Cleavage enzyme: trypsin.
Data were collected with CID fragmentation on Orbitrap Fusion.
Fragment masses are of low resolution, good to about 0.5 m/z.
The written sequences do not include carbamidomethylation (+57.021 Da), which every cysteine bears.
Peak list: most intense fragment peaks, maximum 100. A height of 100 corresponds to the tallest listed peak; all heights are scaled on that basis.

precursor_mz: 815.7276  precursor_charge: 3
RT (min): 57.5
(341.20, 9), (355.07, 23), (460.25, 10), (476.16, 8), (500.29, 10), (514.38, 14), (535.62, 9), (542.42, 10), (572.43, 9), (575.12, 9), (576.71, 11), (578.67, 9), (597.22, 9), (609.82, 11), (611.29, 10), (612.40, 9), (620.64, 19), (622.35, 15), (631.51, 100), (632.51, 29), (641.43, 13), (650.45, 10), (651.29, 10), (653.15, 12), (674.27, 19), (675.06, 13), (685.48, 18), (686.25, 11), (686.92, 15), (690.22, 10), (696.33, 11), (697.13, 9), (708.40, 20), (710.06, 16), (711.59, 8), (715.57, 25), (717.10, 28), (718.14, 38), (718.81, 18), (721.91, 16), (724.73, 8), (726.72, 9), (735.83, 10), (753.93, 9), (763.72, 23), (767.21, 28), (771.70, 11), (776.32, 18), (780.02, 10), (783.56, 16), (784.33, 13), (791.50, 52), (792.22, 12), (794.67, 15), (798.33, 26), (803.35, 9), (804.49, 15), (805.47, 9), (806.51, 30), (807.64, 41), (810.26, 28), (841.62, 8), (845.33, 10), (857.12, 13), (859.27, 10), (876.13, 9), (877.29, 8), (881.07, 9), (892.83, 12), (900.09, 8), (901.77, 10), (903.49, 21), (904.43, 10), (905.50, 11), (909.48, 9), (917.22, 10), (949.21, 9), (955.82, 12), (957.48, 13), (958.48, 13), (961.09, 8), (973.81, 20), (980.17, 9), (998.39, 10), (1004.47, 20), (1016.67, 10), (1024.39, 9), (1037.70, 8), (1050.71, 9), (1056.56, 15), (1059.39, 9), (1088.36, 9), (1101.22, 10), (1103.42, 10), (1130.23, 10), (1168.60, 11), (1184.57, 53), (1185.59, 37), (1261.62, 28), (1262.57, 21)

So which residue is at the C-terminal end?
The residue is lysine (K).

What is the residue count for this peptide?
It has 22 residues.

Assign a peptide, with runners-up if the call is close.
IKEEPLSEEEPCTSTAIASPEK (high, 99%)

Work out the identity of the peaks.
460.25 [y4], 903.49 [y9], 1004.47 [y10 +T], 1261.62 [y12 +PC], 631.51 [y12++], 500.29 [b4], 1184.57 [b10], 641.43 [b11++ +P], 909.48 [b8-NH3], 806.51 [b14-H2O++], 904.43 [y9 isotope], 1185.59 [b10 isotope], 1262.57 [y12 isotope]

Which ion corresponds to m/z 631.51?
The peak at m/z 631.51 comes from y12++, that is, the last 12 residues (PCTSTAIASPEK), charge 2+.

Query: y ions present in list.
y4, y9, y10 and y12.

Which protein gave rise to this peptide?
Nucleolar protein 58 (NOP58, Q9Y2X3), residues 496 to 517.